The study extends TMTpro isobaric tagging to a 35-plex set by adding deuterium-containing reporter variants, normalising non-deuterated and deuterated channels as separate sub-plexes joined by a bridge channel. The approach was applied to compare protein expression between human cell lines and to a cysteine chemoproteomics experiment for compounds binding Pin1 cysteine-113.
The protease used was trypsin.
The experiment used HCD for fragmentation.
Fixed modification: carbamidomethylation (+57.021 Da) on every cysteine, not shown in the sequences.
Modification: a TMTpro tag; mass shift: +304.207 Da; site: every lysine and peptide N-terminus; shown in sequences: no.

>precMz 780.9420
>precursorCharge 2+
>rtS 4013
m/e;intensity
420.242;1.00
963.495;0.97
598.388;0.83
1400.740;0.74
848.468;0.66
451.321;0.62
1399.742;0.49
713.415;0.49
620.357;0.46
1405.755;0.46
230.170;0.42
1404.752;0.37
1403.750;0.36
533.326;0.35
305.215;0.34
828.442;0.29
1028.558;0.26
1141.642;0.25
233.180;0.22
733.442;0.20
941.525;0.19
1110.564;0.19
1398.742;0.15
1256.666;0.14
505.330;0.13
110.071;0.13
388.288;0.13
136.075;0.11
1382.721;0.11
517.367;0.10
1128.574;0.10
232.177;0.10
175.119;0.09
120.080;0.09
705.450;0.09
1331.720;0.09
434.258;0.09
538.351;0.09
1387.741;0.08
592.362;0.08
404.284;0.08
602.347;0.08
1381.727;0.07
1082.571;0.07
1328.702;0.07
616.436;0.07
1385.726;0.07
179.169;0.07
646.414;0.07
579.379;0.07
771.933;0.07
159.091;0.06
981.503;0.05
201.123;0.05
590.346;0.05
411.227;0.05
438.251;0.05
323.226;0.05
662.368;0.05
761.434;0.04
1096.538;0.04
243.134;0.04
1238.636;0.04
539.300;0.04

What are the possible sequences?
DLSLDDFK
Confidence: secure
Runners-up: -

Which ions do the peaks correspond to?
y1 451.321 | y2 598.388 | y3 713.415 | y4 828.442 | y5 941.525 | y6 1028.558 | y7 1141.642 | b1 420.242 | b2 533.326 | b3 620.357 | b4 733.442 | b5 848.468 | b6 963.495 | b7 1110.564 | b3-H2O 602.347 | a2 505.330 | a3 592.362 | a4 705.450 | a7 1082.571 | p-H2O^2 771.933 | int LS 201.123 | imm(F) 120.080 | tag ion 305.215

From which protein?
Thioredoxin-dependent peroxide reductase, mitochondrial (PRDX3, P30048), residues 84 to 91.

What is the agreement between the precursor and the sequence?
The calculated m/z equals 780.9419; accordingly, the error equals +0.1 ppm.

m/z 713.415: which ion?
The peak at m/z 713.415 is assigned to y3, which represents the last 3 residues (DFK), charge 1+.

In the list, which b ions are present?
b1, b2, b3, b4, b5, b6 and b7.